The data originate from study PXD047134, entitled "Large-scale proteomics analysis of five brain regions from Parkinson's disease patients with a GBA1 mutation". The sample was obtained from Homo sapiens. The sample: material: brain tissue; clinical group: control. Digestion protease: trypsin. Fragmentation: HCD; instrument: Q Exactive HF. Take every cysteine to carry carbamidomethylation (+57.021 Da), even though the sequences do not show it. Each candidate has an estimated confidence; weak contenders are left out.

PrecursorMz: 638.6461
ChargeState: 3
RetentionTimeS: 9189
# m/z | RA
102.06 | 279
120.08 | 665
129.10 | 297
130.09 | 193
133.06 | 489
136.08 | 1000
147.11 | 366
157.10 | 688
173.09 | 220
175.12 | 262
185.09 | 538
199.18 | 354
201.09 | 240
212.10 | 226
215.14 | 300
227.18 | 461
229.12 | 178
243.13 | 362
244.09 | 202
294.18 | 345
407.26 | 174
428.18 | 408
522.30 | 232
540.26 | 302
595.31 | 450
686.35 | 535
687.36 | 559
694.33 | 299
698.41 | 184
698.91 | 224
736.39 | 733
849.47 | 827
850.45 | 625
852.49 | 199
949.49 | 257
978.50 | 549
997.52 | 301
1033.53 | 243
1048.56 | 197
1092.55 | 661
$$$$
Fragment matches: y1 +N = 133.06, b5 = 540.26, b7 +PG = 694.33, b10 +LEP = 1033.53, y2-NH3 = 229.12, imm(E) = 102.06, imm(F) = 120.08, imm(Y) = 136.08
Call: THGMLPGLEPFSHYTLN, probability 65% / TIGNTPM[Oxidation]EKLLCDMFK, probability 10%
More than one sequence is compatible with the scan.
Observed mass: 1912.916 Da